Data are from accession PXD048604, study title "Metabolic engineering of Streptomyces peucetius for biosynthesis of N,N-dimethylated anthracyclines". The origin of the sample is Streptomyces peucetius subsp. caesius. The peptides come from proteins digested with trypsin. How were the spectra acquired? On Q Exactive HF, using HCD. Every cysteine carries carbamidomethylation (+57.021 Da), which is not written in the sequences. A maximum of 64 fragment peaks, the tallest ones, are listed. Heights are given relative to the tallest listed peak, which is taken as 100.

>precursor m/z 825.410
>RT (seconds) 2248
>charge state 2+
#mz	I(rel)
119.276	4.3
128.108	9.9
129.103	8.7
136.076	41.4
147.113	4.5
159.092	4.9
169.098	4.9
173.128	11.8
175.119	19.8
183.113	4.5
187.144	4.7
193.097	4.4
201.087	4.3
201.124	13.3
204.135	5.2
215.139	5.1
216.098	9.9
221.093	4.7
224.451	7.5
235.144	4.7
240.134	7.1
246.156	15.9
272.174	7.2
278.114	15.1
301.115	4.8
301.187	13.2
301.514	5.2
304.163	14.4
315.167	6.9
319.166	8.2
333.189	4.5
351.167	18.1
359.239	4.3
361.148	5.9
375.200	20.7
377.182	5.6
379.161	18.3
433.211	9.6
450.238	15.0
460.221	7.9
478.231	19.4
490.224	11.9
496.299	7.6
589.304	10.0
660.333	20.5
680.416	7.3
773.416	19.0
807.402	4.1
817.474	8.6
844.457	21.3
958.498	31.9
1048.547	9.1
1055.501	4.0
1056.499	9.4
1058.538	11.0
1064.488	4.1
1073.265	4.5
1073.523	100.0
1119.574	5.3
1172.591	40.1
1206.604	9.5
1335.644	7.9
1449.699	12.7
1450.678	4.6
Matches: {"VTGGYVN(deam)NALAVDEAR": "very strong, 98%"}
Modified residues: deamidation on N7 | Chemical formula: C70H112N20O26 | Calculated mass: 1648.8057 Da | Matched intensity: 67% | Bonds covered: 12 of 15 | Order not fixed by the main ion series: V1-T2, A11-V12
Explained peaks: 136.076 = imm Y, 173.128 = a(2), 175.119 = y(1), 183.113 = b(2)-H2O, 193.097 = int GY-CO, 201.087 = int EA, 201.124 = b(2), 216.098 = int TGG, 221.093 = int GY, 240.134 = b(3)-H2O, 246.156 = y(2), 278.114 = int GGY, 301.115 = int N(deam)NA, 315.167 = b(4), 375.200 = y(3), 377.182 = int GGYV, 379.161 = int TGGY, 450.238 = a(5), 460.221 = b(5)-H2O, 478.231 = b(5), 490.224 = y(4), 660.333 = y(6), 773.416 = y(7), 844.457 = y(8), 958.498 = y(9), 1056.499 = y(10)-NH3, 1073.523 = y(10), 1172.591 = y(11), 1449.699 = y(14)